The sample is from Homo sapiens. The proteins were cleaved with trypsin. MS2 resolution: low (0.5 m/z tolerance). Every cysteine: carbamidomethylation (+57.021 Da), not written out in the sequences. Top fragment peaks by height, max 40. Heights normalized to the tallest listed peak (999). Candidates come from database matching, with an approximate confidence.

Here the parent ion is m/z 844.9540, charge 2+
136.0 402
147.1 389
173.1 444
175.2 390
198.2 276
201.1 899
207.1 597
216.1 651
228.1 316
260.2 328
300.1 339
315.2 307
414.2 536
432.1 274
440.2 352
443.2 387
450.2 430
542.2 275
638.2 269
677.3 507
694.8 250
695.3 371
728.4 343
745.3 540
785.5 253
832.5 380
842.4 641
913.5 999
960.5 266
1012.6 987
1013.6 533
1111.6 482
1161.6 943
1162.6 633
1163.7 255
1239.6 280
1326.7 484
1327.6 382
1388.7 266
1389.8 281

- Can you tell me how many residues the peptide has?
  Its length is 15 residues.

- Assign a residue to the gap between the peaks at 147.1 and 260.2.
  Measured gap 113.1 versus residue mass 113.1: a match to leucine or isoleucine (L/I).

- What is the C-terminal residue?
  K, that is, lysine.

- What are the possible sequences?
  SFKSQVVAGTNYFIK
Probability correct: 98%
Also possible: none

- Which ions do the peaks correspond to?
  - 136.0: immonium Y
- 147.1: y1
- 207.1: a2
- 260.2: y2
- 432.1: b4-H2O
- 450.2: b4
- 677.3: b6
- 785.5: y6
- 842.4: y7
- 913.5: y8
- 1012.6: y9
- 1013.6: y9 13C
- 1111.6: y10
- 1239.6: y11
- 1326.7: y12
- 1327.6: y12 13C

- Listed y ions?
  y1, y2, y6, y7, y8, y9, y10, y11 and y12.

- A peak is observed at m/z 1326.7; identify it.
  m/z 1326.7 represents y12, namely the last 12 residues (SQVVAGTNYFIK), charge 1+.